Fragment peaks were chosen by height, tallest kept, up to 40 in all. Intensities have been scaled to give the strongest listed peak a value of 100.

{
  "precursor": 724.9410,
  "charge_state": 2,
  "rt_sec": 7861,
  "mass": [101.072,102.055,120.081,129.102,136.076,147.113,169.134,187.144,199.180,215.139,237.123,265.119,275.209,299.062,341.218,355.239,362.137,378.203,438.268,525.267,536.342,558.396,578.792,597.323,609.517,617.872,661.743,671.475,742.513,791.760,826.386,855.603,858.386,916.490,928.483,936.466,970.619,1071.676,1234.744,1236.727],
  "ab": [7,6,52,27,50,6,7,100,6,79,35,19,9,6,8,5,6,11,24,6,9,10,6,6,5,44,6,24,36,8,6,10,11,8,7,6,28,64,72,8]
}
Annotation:
147.113 → y1 +K
275.209 → y2 +K
558.396 → y5 +GLL
671.475 → y6 +I
742.513 → y7 +A
855.603 → y8 +I
970.619 → y9 +D
1071.676 → y10 +T
536.342 → y10++
1234.744 → y11 +Y
617.872 → y11++
215.139 → b2 +TL
378.203 → b3 +Y
129.102 → y1-H2O
187.144 → a2
237.123 → internal YT-CO
265.119 → internal YT
136.076 → immonium Y
Rank 1: TLYTDIAIGLLKK
Reliability: 99%
Other contenders: n/a
Mods: none
Theoretical neutral mass: 1447.8650 Da
Matched intensity: 75%
Protein's organism: Homo sapiens
Measured neutral mass: 1447.867 Da

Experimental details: Organism of origin: Homo sapiens. Conditions of this sample: strain: HEK293T; material: cells. The protein sample was treated with trypsin for digestion. Fragmented using HCD.